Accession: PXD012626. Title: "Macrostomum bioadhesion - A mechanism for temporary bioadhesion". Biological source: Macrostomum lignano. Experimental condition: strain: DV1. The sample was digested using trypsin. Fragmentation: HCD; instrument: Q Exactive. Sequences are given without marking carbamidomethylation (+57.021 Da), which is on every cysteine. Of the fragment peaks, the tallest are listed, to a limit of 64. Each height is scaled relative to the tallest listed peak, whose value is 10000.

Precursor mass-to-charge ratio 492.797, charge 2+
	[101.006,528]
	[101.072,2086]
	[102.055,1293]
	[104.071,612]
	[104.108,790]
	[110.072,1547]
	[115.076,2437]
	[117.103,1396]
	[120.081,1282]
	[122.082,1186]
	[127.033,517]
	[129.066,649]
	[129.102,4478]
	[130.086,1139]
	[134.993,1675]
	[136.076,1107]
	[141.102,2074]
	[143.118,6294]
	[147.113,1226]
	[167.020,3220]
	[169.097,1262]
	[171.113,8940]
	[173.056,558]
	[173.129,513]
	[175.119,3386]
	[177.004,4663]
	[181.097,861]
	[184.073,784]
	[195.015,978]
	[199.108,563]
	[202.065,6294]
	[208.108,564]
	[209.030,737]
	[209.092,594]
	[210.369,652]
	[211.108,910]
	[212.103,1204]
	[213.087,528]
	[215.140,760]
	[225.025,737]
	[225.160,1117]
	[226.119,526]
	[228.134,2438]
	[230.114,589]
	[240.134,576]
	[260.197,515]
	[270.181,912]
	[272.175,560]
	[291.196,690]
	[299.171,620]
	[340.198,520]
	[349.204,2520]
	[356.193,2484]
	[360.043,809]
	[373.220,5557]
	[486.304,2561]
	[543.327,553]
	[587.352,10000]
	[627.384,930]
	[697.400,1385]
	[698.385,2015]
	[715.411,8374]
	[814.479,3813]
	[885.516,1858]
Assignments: imm Q = 101.072, a2+ = 143.118, b2+ = 171.113, y1+ = 175.119, int(PT-H2O) = 181.097, int(PT) = 199.108, int(QT-H2O) = 212.103, int(TL) = 215.140, int(VQ) = 228.134, int(QT) = 230.114, b3+ = 270.181, int(AVQ) = 299.171, y6-H2O++ = 349.204, y3-NH3+ = 356.193, y3+ = 373.220, y4+ = 486.304, y5+ = 587.352, y6-H2O+ = 697.400, y6-NH3+ = 698.385, y6+ = 715.411, y7+ = 814.479, y8+ = 885.516
Sequence: VAVQTLPTR, very high
Modifications: none
Theoretical neutral mass: 983.5764 Da
Matched intensity: 56%
Bonds covered: 7 of 8
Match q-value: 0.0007
Neutral mass: 983.579 Da